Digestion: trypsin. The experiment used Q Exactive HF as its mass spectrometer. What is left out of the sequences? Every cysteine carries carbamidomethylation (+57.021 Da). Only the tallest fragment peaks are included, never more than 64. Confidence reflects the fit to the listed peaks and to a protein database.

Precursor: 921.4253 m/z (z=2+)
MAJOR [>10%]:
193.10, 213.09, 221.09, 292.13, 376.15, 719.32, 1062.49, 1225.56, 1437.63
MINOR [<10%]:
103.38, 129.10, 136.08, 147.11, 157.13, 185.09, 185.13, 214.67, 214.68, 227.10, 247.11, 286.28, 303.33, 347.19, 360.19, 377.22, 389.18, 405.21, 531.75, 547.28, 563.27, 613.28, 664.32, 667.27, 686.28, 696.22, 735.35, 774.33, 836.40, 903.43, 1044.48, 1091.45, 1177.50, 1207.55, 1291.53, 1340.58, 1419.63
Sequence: GYAIPDYPETATTDAEK
Conf.: very high
Formula: C81H120N18O31; Calculated monoisotopic mass: 1840.8367 Da; Precursor error: -0.3 ppm; Matched intensity: 92%; Order not fixed by the main ion series: G1-Y2, P8-E9, T13-D14, A15-E16
Annotation: [(129.10, "y1-H2O"), (136.08, "Imm-Y"), (147.11, "y1"), (157.13, "internal AI-CO"), (185.09, "internal PD-CO"), (185.13, "internal AI"), (193.10, "a2"), (213.09, "internal PD"), (221.09, "b2"), (227.10, "internal PE"), (292.13, "b3"), (347.19, "y3"), (376.15, "internal PDY"), (377.22, "a4"), (405.21, "b4"), (531.75, "y10(2+)"), (563.27, "y5"), (613.28, "y11(2+)"), (664.32, "y6"), (719.32, "y13(2+)"), (735.35, "y7"), (836.40, "y8"), (1044.48, "y10-H2O"), (1062.49, "y10"), (1207.55, "y11-H2O"), (1225.56, "y11"), (1340.58, "y12"), (1419.63, "y13-H2O"), (1437.63, "y13")]